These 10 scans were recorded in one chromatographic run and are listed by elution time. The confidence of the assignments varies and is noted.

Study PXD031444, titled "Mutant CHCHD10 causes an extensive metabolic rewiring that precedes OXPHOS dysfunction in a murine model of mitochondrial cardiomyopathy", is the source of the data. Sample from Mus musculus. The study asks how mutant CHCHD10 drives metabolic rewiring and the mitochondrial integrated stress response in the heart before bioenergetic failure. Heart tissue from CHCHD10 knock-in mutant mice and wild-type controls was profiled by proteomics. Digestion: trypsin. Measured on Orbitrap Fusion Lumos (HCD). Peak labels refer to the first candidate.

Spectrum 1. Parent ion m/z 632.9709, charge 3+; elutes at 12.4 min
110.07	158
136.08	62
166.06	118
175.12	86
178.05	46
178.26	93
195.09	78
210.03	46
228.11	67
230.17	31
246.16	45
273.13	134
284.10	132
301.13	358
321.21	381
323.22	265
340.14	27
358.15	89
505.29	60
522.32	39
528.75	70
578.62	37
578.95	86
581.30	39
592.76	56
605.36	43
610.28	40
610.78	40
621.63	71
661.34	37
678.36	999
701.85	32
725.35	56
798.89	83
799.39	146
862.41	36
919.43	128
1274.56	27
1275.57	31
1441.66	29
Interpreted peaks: 175.12 [y(1) +R], 581.30 [y(5)], 678.36 [y(6) +P], 610.28 [b(8)(2+)], 661.34 [y(6)-NH3], 862.41 [y(8)-H2O], 1274.56 [y(12)-H2O], 1275.57 [y(12)-NH3], 110.07 [imm(H)], 136.08 [imm(Y)], 610.78 [b(8)(2+)+i]
Suggested sequence: [TMTpro]-YHGHSMSDPGVSYR - about even

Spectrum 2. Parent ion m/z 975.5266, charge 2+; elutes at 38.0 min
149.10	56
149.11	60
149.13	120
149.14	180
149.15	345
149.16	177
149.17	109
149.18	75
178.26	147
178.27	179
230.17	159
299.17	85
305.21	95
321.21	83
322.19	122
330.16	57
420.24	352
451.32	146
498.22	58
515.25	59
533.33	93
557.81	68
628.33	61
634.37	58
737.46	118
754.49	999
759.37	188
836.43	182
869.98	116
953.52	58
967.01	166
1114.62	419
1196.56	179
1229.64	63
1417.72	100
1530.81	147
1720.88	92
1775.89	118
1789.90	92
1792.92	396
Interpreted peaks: 451.32 [y(1) +K[TMTpro]], 754.49 [y(3) +FR], 1114.62 [y(7)], 557.81 [y(7)(2+)], 1229.64 [y(8) +D], 1417.72 [y(10) +TS], 1530.81 [y(11) +I], 420.24 [b(1) +[TMTpro]-D], 533.33 [b(2) +I], 634.37 [b(3) +T], 836.43 [b(5) +SD], 1196.56 [b(9)], 737.46 [y(3)-NH3], 967.01 [p-NH3(2+)], 305.21 [cleaved tag]
Suggested sequence: [TMTpro]-DITSDTSGDFRK[TMTpro] - almost certain
Mass error: +1.8 ppm
Cleavages seen: 7 of 11

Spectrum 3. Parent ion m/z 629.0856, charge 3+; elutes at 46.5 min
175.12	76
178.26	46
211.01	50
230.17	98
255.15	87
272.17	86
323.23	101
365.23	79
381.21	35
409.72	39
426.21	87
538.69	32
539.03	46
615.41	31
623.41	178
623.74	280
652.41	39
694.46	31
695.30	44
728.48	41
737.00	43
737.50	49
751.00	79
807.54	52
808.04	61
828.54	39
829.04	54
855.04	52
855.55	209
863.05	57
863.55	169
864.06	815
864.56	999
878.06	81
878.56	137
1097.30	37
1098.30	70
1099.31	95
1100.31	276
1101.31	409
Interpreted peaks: 175.12 [y(1) +R], 272.17 [y(2) +P], 652.41 [y(6)], 694.46 [b(8)(2+)], 751.00 [b(9)(2+) +I], 807.54 [b(10)(2+) +I], 255.15 [y(2)-NH3], 623.41 [p-NH3(3+)], 623.74 [p-NH3(3+)+i], 808.04 [b(10)(2+)+i]
Suggested sequence: [TMTpro]-RVGLK[TMTpro]APGIIPR - highly likely
Mass error: +3.6 ppm
Cleavages seen: 5 of 11

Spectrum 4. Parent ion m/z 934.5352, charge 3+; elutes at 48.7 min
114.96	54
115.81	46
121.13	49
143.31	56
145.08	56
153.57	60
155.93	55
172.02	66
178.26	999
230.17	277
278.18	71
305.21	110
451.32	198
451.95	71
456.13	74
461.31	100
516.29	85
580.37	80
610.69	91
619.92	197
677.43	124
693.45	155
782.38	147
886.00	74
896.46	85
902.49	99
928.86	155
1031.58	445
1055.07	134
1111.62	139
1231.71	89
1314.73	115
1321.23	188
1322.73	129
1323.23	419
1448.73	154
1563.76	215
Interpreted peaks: 451.32 [y(1) +K[TMTpro]], 580.37 [y(2) +E], 693.45 [y(3) +L], 619.92 [y(5)(2+) +IK[TMTpro]], 677.43 [y(6)(2+) +D], 886.00 [y(10)(2+)], 461.31 [b(1) +[TMTpro]-R], 1031.58 [b(7)], 516.29 [b(7)(2+)], 1448.73 [b(11)], 1563.76 [b(12) +D], 782.38 [b(12)(2+)], 1055.07 [b(14)(2+) +IK[TMTpro]], 1111.62 [b(15)(2+) +L], 928.86 [p-NH3(3+)], 305.21 [cleaved tag]
Suggested sequence: [TMTpro]-RGGEVLDSSQDDIK[TMTpro]LEK[TMTpro] - highly likely
Mass error: +3.0 ppm
Cleavages seen: 7 of 16

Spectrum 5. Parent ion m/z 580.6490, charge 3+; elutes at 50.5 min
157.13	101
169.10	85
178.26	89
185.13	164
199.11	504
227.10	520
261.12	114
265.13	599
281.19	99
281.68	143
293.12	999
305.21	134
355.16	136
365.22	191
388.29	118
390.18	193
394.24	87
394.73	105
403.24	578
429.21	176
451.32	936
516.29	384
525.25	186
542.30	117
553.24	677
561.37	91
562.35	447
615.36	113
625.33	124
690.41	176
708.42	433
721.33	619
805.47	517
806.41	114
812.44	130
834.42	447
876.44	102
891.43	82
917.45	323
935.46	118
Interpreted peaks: 451.32 [y(1) +K[TMTpro]], 708.42 [y(3) +EQ], 805.47 [y(4) +P], 403.24 [y(4)(2+)], 561.37 [y(2)-H2O], 562.35 [y(2)-NH3], 281.68 [y(2)-NH3(2+)], 690.41 [y(3)-H2O], 394.24 [y(4)-H2O(2+)], 394.73 [y(4)-NH3(2+)], 157.13 [int. AL-CO], 169.10 [int. PA], 185.13 [int. AL], 199.11 [int. TP], 227.10 [int. PE], 261.12 [int. YP], 355.16 [int. PEQ], 429.21 [int. PYPA], 542.30 [int. PYPAL], 305.21 [cleaved tag]
Suggested sequence: [Acetyl]-SYPYPALTPEQK[TMTpro] - highly likely
Mass error: +8.6 ppm
Cleavages seen: 3 of 11

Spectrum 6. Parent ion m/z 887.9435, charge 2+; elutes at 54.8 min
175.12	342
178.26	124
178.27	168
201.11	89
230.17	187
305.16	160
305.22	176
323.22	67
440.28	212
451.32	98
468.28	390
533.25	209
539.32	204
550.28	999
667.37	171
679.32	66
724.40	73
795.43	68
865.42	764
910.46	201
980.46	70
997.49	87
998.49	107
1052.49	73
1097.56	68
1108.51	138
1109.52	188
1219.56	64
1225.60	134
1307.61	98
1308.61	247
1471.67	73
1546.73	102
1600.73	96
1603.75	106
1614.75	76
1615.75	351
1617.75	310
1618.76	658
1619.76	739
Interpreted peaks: 175.12 [y(1) +R], 550.28 [y(4) +PMF], 679.32 [y(5) +E], 865.42 [y(7) +SV], 980.46 [y(8) +D], 1108.51 [y(10) +GA], 1307.61 [y(12) +AQ], 468.28 [b(1) +[TMTpro]-Y], 539.32 [b(2) +A], 667.37 [b(3) +Q], 724.40 [b(4) +G], 795.43 [b(5) +A], 910.46 [b(6) +D], 997.49 [b(7) +S], 1225.60 [b(9) +VE], 305.16 [y(2)-NH3], 533.25 [y(4)-NH3], 440.28 [a(1)], 305.22 [cleaved tag], 998.49 [b(7)+i], 1109.52 [y(10)+i]
Suggested sequence: [TMTpro]-YAQGADSVEPMFR - almost certain
Mass error: +2.5 ppm
Cleavages seen: 10 of 12

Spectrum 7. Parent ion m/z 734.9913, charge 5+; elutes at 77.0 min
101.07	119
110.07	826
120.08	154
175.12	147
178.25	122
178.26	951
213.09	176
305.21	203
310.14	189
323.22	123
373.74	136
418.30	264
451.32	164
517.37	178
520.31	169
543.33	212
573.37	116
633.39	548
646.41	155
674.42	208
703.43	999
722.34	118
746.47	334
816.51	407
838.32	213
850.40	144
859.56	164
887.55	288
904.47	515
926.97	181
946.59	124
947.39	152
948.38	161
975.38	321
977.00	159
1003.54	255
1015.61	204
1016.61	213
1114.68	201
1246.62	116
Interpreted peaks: 175.12 [y(1) +R], 573.37 [y(5)], 674.42 [y(6) +T], 904.47 [y(8) +DD], 1003.54 [y(9) +V], 1246.62 [y(11) +DQ], 926.97 [y(17)(2+)], 520.31 [b(2) +[TMTpro]-QS], 633.39 [b(3) +L], 746.47 [b(4) +I], 859.56 [b(5) +L], 946.59 [b(6) +S], 310.14 [int. PPD], 101.07 [imm(Q)], 305.21 [cleaved tag]
Suggested sequence: [TMTpro]-QSLILSTSQTTAPDAPPDPTVDQVDDTSIVVR - highly likely
Mass error: +7.9 ppm
Cleavages seen: 12 of 31

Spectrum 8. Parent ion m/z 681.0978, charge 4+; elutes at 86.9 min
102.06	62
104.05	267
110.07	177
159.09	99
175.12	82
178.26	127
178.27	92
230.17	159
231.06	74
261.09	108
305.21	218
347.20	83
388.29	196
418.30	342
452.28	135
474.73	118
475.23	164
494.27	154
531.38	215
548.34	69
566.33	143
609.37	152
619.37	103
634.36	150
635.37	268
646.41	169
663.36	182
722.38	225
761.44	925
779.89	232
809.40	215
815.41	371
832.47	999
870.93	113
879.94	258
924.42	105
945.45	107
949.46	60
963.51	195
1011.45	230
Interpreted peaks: 175.12 [y(1) +R], 347.20 [y(3) +AT], 494.27 [y(4) +F], 809.40 [y(6) +EW], 924.42 [y(7) +D], 1011.45 [y(8) +S], 722.38 [y(9)(2+) +K[TMTpro]], 779.89 [y(10)(2+) +D], 815.41 [y(11)(2+) +A], 879.94 [y(12)(2+) +E], 945.45 [y(13)(2+) +M], 418.30 [b(1) +[TMTpro]-L], 531.38 [b(2) +L], 646.41 [b(3) +D], 761.44 [b(4) +D], 832.47 [b(5) +A], 963.51 [b(6) +M], 870.93 [y(12)-H2O(2+)], 231.06 [int. DD], 261.09 [int. ME], 548.34 [int. DK[TMTpro]], 619.37 [int. ADK[TMTpro]], 635.37 [int. DK[TMTpro]S], 102.06 [imm(E)], 104.05 [imm(M)], 159.09 [imm(W)], 305.21 [cleaved tag]
Suggested sequence: [TMTpro]-LLDDAMEADK[TMTpro]SDEWFATR - almost certain
Mass error: +0.3 ppm
Cleavages seen: 15 of 17

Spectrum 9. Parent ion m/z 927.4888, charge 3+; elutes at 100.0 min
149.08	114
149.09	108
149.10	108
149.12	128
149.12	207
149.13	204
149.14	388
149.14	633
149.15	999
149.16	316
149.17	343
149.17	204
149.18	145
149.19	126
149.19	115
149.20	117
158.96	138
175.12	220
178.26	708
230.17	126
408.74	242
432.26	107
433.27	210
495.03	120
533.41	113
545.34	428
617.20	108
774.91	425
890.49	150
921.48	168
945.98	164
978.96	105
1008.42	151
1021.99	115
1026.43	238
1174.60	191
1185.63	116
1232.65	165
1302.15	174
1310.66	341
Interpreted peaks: 175.12 [y(1) +R], 432.26 [y(4) +GVT], 545.34 [y(5) +L], 408.74 [y(7)(2+) +RD], 774.91 [y(14)(2+)], 945.98 [y(17)(2+) +NLD], 1174.60 [y(21)(2+)], 433.27 [b(1) +[TMTpro]-Q], 890.49 [b(5)], 1232.65 [b(8) +NLD], 921.48 [p-H2O(3+)]
Suggested sequence: [TMTpro]-QTNLENLDQAFSVAERDLGVTR - highly likely
Mass error: +0.7 ppm
Cleavages seen: 7 of 21

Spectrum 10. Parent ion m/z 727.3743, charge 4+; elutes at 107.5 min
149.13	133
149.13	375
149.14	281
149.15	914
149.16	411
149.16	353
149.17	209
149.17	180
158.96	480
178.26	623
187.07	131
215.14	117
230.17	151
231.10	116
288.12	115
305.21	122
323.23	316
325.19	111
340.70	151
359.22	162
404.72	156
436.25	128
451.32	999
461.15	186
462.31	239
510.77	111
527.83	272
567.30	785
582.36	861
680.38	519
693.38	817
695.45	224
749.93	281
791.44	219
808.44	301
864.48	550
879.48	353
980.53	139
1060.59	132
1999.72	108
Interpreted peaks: 451.32 [y(1) +K[TMTpro]], 582.36 [y(2) +M], 695.45 [y(3) +L], 436.25 [b(1) +[TMTpro]-M], 567.30 [b(2) +M], 680.38 [b(3) +L], 808.44 [b(4) +Q], 879.48 [b(5) +A], 980.53 [b(6) +T], 288.12 [int. TGE], 461.15 [int. TEDD], 305.21 [cleaved tag]
Suggested sequence: [TMTpro]-MMLQATGETITEDDIEELMK[TMTpro] - highly likely
Mass error: +2.1 ppm
Cleavages seen: 9 of 19